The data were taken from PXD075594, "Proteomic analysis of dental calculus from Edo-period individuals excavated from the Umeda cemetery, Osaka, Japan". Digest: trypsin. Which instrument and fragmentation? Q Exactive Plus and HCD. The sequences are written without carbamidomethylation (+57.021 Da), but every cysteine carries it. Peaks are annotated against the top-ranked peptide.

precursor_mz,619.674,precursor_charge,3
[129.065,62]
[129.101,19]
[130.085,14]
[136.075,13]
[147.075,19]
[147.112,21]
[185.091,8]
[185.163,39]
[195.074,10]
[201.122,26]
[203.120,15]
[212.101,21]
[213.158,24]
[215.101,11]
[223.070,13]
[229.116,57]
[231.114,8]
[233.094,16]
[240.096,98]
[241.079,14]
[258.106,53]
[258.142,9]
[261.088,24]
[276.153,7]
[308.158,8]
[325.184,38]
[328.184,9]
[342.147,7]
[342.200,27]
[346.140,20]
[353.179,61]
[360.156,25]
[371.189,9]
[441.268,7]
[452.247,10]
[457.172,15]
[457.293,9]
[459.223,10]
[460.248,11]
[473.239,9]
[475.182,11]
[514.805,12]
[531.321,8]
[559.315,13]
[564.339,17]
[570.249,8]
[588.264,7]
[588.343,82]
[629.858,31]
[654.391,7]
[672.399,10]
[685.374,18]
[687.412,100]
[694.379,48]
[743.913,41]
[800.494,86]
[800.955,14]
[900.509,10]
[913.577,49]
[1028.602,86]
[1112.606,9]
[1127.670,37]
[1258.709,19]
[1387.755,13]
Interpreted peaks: [(687.41, "y6"), (240.10, "b2-H2O"), (800.49, "y7"), (1028.60, "y9"), (588.34, "y5"), (353.18, "b3-H2O"), (229.12, "VE internal"), (258.11, "b2"), (913.58, "y8"), (694.38, "y12²⁺"), (743.91, "y13²⁺"), (185.16, "IV-CO internal"), (1127.67, "y10"), (629.86, "y11²⁺"), (342.20, "IVE internal"), (201.12, "VE-CO internal"), (360.16, "VEM internal"), (213.16, "IV internal"), (261.09, "EM internal"), (147.11, "y1"), (346.14, "MVD internal"), (1258.71, "y11"), (129.10, "y1-H2O"), (685.37, "y12-H2O²⁺"), (564.34, "y10²⁺"), (233.09, "EM-CO internal"), (203.12, "MV-CO internal"), (130.09, "y1-NH3"), (241.08, "b2-NH3"), (1387.76, "y12"), (514.81, "y9²⁺"), (475.18, "EMVD internal"), (215.10, "VD internal"), (459.22, "VEMV internal"), (452.25, "b4-H2O"), (258.14, "y2-H2O"), (457.29, "y8²⁺"), (328.18, "VDL internal"), (371.19, "b3"), (473.24, "IVEM internal"), (531.32, "y4"), (231.11, "MV internal"), (342.15, "VEM-H2O internal"), (276.15, "y2"), (441.27, "VDLL internal")]
Peptide candidates: {"EQIVEMVDLLVGRVEK": "99%"}
PTMs: none | Share of listed intensity explained: 82% | Bonds covered: 13 of 15